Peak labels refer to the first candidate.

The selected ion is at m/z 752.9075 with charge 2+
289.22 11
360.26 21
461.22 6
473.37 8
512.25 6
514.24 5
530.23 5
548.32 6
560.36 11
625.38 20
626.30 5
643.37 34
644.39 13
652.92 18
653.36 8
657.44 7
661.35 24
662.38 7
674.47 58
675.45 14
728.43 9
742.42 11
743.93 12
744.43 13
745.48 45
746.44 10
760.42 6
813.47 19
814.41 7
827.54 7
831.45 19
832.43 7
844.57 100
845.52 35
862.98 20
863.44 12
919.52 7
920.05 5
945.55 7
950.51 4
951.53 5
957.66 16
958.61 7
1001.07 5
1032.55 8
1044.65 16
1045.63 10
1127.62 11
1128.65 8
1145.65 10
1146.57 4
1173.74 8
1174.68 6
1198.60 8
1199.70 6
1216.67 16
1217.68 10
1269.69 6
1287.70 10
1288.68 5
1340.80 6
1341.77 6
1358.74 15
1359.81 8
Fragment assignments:
  289.22 y3 +AAK
  360.26 y4 +A
  473.37 y5 +L
  560.36 y6 +S
  674.47 y7 +N
  745.48 y8 +A
  844.57 y9 +V
  957.66 y10 +I
  1044.65 y11 +S
  1173.74 y12 +E
  652.92 y13^2 +M
  461.22 b4
  548.32 b5 +S
  661.35 b6 +I
  760.42 b7 +V
  831.45 b8 +A
  945.55 b9 +N
  1032.55 b10 +S
  1145.65 b11 +L
  1216.67 b12 +A
  1287.70 b13 +A
  1358.74 b14 +A
  657.44 y7-17
  728.43 y8-17
  827.54 y9-17
  530.23 b5-18
  643.37 b6-18
  742.42 b7-18
  813.47 b8-18
  1127.62 b11-18
  1198.60 b12-18
  1269.69 b13-18
  1340.80 b14-18
  1341.77 b14-17
  743.93 prec-18^2
  644.39 b6-18 isotope
  662.38 b6 isotope
  675.45 y7 isotope
  746.44 y8 isotope
  814.41 b8-18 isotope
  832.43 b8 isotope
  845.52 y9 isotope
  958.61 y10 isotope
  1045.63 y11 isotope
  1146.57 b11 isotope
  1174.68 y12 isotope
  1217.68 b12 isotope
  1288.68 b13 isotope
  1359.81 b14 isotope
Leading candidate: SIMESIVANSLAAAK
Chance of being right: 99%
Alternative assignments: none found
Elemental formula: C64H113N17O22S
Calculated mass: 1503.7967 Da
Error: +2.5 ppm
Bonds covered: 13 of 14
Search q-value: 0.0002
Protein: Glutamate dehydrogenase (Blon_0011, B7GSG9)
Species: Bifidobacterium longum
Measured neutral mass: 1503.800 Da
Residues whose order the peaks leave open: S1-I2

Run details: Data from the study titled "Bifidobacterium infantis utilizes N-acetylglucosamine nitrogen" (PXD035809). The study covers Bifidobacterium longum subsp. infantis and Bifidobacterium longum subsp. infantis ATCC 15697 = JCM 1222 = DSM 20088. The study tests whether Bifidobacterium longum subsp. infantis can use the nitrogen in N-acetylglucosamine (NAG), an amino sugar residue of human milk oligosaccharides, as a nitrogen source. The type strain was grown in modified MRS with complex nitrogen, L-cysteine only, or L-cysteine plus NAG, in triplicate. Some cultures carried 15N-labeled NAG or 15N-labeled L-cysteine so that incorporation into the proteome could be tracked and compared. Conditions of this sample: strain: ATCC 15697 (UMA 272); material: cells; medium: modified MRS with L-cysteine 0.03% only; time: mid-exponential phase. Protein cleavage by trypsin. Data acquired on Orbitrap Fusion. Fragment masses are of low resolution, good to about 0.5 m/z.